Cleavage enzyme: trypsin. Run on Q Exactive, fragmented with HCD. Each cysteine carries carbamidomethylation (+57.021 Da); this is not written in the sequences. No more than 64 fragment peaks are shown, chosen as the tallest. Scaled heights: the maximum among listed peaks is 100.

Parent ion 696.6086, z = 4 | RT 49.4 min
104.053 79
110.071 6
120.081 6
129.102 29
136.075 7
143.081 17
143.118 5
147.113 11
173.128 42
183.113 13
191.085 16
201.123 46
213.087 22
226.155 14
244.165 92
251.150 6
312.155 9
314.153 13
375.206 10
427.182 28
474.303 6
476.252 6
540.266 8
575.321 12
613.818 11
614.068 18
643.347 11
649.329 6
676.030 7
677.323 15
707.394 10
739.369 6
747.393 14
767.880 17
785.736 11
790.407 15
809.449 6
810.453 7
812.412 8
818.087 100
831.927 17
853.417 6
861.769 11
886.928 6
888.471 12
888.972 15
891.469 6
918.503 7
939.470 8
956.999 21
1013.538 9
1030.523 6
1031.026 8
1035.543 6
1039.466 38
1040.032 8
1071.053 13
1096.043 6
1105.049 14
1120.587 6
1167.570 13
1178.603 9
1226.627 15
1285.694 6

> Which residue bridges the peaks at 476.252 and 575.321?
Difference 99.069, in line with valine (V) (residue mass 99.068).

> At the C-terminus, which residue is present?
K (lysine).

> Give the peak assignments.
y1 (147.113), y2 (244.165), y3 (375.206), y4 (476.252), y5 (575.321), y7 (853.417), y9 (1039.466), y10 (1167.570), y13 2+ (739.369), y14 2+ (767.880), y15 2+ (831.927), y16 2+ (888.471), y17 2+ (956.999), y18 2+ (1013.538), y18 3+ (676.030), y19 2+ (1071.053), y20 2+ (1120.587), y20 3+ (747.393), y21 3+ (785.736), y22 2+ (1226.627), y22 3+ (818.087), y22 4+ (613.818), y23 3+ (861.769), b2 (201.123), b20 2+ (1105.049), y1-H2O (129.102), y2-H2O (226.155), b2-H2O (183.113), b3-H2O (314.153), b20-H2O 2+ (1096.043), a2 (173.128), int. PD (213.087), int. LH (251.150), int. PDV (312.155), int. PDVD (427.182), int. PDVDL (540.266), int. PDVDLH (677.323), immonium M (104.053), immonium H (110.071), immonium Y (136.075), y22 4+ M+1 (614.068), y16 2+ M+1 (888.972)

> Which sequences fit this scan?
ISMPDVDLHLKGPNVKGEYDVTMPK
Est. probability: 0.99